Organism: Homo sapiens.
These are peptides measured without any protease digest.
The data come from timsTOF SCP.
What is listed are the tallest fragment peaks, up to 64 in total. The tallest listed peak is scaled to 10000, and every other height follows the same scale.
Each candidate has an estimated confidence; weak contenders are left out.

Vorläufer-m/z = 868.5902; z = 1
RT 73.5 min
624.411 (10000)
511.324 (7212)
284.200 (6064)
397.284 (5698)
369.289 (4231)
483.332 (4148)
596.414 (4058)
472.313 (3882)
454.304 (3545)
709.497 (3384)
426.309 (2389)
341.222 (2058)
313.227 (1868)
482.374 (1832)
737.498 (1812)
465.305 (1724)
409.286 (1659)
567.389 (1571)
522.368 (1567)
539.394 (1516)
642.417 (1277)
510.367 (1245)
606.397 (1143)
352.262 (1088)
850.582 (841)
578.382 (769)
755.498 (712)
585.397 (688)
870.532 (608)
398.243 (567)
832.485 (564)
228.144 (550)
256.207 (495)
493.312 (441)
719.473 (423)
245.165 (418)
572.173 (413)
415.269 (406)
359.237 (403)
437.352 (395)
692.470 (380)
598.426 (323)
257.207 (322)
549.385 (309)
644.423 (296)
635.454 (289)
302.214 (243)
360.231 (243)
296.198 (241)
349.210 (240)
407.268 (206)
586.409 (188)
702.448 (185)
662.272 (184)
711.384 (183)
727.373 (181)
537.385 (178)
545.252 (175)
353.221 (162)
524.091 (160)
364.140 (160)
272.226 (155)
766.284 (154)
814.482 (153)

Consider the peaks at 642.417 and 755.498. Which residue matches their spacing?
Gap: 113.081 | Match: leucine or isoleucine (L/I) | Residue mass: 113.084

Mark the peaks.
- 302.214: y3
- 359.237: y4
- 472.313: y5
- 585.397: y6
- 642.417: y7
- 755.498: y8
- 284.200: b3
- 397.284: b4
- 510.367: b5
- 567.389: b6
- 624.411: b7
- 737.498: b8
- 341.222: y4-H2O
- 549.385: b6-H2O
- 606.397: b7-H2O
- 719.473: b8-H2O
- 256.207: a3
- 369.289: a4
- 482.374: a5
- 539.394: a6
- 596.414: a7
- 709.497: a8
- 850.582: p-H2O
- 586.409: y6 M+1

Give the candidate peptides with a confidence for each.
ILGILGGIL (prob. 0.99)

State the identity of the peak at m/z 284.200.
For m/z 284.200, the assignment is b3: the first 3 residues (ILG), charge 1+.